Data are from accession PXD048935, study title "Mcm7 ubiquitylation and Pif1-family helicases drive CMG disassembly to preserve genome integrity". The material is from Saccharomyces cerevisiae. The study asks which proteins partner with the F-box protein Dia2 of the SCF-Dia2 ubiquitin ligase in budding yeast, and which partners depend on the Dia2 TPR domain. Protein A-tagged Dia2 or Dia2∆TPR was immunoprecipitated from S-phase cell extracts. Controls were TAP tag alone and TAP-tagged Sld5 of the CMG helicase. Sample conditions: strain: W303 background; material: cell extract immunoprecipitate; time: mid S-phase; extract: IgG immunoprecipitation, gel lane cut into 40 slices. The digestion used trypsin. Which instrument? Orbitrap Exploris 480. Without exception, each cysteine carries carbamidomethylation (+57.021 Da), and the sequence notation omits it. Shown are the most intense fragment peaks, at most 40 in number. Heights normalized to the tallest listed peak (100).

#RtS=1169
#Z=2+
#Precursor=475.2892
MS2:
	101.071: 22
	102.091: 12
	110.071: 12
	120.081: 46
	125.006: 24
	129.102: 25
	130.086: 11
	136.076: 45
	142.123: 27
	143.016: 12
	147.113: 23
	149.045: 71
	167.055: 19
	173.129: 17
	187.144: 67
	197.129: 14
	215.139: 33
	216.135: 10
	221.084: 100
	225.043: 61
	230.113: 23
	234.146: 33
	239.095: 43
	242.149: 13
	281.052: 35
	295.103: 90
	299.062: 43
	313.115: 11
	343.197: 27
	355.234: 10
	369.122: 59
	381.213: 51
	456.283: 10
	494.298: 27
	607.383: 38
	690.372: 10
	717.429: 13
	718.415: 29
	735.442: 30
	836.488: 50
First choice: ITQLLFSK (99%)
Modifications: none | Calculated mass: 948.5644 Da | Mass error: -0.6 ppm | Share of listed intensity explained: 44% | Cleavages seen: 7 of 7 | Taxon: Saccharomyces cerevisiae | Precursor neutral mass: 948.564 Da
Explained peaks: a2 = 187.14, y3 = 381.21, y7 = 836.49, immonium F = 120.08, y5 = 607.38, b2 = 215.14, y2 = 234.15, y6 = 735.44, y6-NH3 = 718.42, b3 = 343.20, y4 = 494.30, y1-H2O = 129.10, y1 = 147.11, immonium Q = 101.07, b2-H2O = 197.13, y6-H2O = 717.43, y1-NH3 = 130.09, y2-H2O = 216.14, QLL internal = 355.23, b4 = 456.28